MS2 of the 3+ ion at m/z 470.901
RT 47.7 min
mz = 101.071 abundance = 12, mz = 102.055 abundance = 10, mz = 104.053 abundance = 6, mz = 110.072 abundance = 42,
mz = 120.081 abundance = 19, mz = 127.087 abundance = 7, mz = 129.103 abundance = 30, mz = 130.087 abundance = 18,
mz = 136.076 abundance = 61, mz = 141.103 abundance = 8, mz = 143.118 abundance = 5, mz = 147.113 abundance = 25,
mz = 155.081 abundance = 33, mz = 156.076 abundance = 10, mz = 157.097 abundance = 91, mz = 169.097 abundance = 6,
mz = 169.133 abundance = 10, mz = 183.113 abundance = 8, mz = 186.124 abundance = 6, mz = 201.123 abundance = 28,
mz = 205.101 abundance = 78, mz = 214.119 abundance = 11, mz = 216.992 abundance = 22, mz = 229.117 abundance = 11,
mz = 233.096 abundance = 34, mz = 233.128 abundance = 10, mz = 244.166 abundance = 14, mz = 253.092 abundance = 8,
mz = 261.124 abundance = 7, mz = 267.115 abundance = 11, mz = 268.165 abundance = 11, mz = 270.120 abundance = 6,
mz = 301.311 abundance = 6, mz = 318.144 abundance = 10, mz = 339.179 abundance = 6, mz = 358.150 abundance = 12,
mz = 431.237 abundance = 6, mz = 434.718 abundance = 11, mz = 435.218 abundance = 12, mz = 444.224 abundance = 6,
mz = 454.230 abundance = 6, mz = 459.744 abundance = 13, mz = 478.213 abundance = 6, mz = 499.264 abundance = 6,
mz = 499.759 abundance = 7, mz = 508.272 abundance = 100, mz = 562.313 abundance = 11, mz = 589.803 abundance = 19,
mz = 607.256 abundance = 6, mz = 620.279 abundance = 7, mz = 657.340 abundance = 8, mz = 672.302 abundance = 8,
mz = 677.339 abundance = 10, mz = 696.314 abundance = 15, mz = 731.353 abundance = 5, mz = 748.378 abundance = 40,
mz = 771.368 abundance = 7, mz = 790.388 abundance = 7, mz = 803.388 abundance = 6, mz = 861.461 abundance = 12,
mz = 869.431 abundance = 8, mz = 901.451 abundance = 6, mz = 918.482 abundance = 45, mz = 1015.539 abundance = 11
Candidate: TMYPGIADRMQK
Chance of being right: 50%
Also possible: TMYPGLADRMQK (confidence 50%)
The sequence fits with Ile and with Leu.
Observed mass: 1409.681 Da
Marked peaks, taking the likeliest candidate: imm. Q (101.071), imm. M (104.053), PG-28 internal (127.087), y1-18 (129.103), y1-17 (130.087), imm. Y (136.076), y1 (147.113), PG internal (155.081), a2 (205.101), b2 (233.096), YP-28 internal (233.128), YP internal (261.124), PGI internal (268.165), YPG internal (318.144), y7^2+ (431.237), PGIAD internal (454.230), y8^2+ (459.744), y9-18^2+ (499.264), y9-17^2+ (499.759), y9^2+ (508.272), y4 (562.313), y10^2+ (589.803), y5 (677.339), y6-17 (731.353), y6 (748.378), y7 (861.461), y8-17 (901.451), y8 (918.482), y9 (1015.539)

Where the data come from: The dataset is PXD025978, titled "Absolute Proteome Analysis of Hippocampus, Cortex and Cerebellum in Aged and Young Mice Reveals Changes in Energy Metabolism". The origin of the sample is Mus musculus. The sample: strain: C57BL/10J; extract: SDS lysate, MED FASP LysC and trypsin digest. Digestion enzyme: trypsin. The instrument was Q Exactive HF, and the fragmentation method was HCD.